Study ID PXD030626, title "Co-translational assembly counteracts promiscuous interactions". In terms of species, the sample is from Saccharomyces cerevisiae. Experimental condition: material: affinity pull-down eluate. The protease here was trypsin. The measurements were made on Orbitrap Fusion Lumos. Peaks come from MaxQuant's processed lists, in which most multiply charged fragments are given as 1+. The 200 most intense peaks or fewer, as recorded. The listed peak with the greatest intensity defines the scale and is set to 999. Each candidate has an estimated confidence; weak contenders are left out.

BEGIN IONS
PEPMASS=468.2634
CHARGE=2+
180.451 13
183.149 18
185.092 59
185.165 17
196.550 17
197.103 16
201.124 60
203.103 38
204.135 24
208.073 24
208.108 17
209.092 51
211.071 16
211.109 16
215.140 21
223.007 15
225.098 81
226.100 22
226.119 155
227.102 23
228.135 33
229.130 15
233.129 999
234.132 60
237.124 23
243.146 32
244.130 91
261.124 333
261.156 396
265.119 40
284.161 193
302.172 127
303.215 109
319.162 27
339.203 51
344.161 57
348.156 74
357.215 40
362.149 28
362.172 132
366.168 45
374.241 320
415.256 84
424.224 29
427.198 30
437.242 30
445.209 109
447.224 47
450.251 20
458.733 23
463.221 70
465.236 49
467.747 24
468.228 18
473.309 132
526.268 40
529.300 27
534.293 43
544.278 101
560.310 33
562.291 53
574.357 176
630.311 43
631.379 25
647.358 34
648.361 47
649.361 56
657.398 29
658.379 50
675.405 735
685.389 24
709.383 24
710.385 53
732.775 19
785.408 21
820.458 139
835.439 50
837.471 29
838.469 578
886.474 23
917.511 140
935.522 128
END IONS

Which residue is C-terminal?
The residue is lysine (K).

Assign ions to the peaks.
261.156	y2+ +NK
374.241	y3+ +L
473.309	y4+ +V
574.357	y5+ +T
675.405	y6+ +T
838.469	y7+ +Y
261.124	b2+ +PY
362.172	b3+ +T
463.221	b4+ +T
562.291	b5+ +V
243.146	y2-H2O+
244.130	y2-NH3+
357.215	y3-NH3+
657.398	y6-H2O+
658.379	y6-NH3+
820.458	y7-H2O+
344.161	b3-H2O+
445.209	b4-H2O+
544.278	b5-H2O+
233.129	a2+
534.293	a5+
935.522	prec+
185.092	int(TT-H2O)
201.124	int(TV)
203.103	int(TT)
228.135	int(LN)
237.124	int(YT-CO)
265.119	int(YT)
284.161	int(TTV-H2O)
302.172	int(TTV)
348.156	int(YTT-H2O)
366.168	int(YTT)
415.256	int(TTVL)
465.236	int(YTTV)
234.132	a2+ 13C

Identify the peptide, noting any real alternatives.
PYTTVLNK
Match probability: 0.99
Lower-ranked matches: n/a

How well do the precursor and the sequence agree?
With a calculated m/z of 468.2635, the error comes to -0.1 ppm.

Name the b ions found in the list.
b2, b3, b4 and b5.

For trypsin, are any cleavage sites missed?
None.

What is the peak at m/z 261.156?
The signal at m/z 261.156 is annotated y2+: the last 2 residues (NK), charge 1+.